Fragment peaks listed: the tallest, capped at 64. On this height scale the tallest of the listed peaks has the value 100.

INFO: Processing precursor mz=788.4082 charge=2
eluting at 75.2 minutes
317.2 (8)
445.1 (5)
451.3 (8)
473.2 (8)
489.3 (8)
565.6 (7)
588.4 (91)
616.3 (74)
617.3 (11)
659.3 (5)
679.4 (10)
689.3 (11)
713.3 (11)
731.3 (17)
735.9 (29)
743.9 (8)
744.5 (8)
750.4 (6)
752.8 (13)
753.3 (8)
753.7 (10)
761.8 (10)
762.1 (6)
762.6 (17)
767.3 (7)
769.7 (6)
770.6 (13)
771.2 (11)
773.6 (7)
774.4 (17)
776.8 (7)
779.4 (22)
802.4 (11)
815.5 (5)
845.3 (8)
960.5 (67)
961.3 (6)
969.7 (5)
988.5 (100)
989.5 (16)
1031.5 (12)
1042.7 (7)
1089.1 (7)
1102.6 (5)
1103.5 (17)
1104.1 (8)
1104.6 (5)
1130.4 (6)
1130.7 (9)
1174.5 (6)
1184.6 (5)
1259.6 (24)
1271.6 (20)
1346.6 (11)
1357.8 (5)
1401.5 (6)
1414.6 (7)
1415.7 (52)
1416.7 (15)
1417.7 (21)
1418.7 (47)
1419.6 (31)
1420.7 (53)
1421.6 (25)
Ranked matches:
1) (tmtpro)-PADWADAVEAAR (confident, 99%)
Chemical formula: C63[13C]7H107N17[15N]2O22 | Theoretical neutral mass: 1574.8014 Da | Precursor mass error: +0.3 ppm | Share of listed intensity explained: 49% | Bonds covered: 10 of 11 | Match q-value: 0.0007 | Taxon: Streptomyces formicae
Ions assigned: 317.2 y3 | 473.2 b2 | 588.4 b3 | 616.3 y6 | 617.3 y6 isotope | 713.3 y7-H2O | 731.3 y7 | 774.4 b4 | 779.4 prec-H2O++ | 802.4 y8 | 845.3 b5 | 960.5 b6 | 961.3 b6 isotope | 988.5 y9 | 989.5 y9 isotope | 1031.5 b7 | 1102.6 a8 | 1103.5 y10 | 1130.7 b8 | 1174.5 y11 | 1259.6 b9 | 1401.5 b11

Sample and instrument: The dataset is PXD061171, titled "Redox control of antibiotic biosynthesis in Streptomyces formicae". The analysed material came from Streptomyces formicae. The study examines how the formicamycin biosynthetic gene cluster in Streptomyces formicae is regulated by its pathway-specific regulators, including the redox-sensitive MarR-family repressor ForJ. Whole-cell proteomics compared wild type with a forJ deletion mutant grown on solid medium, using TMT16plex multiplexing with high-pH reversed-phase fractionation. The peptides come from proteins digested with trypsin. The measurements used Orbitrap Eclipse as the mass spectrometer and CID for fragmentation. Fragment masses are of low resolution, good to about 0.5 m/z.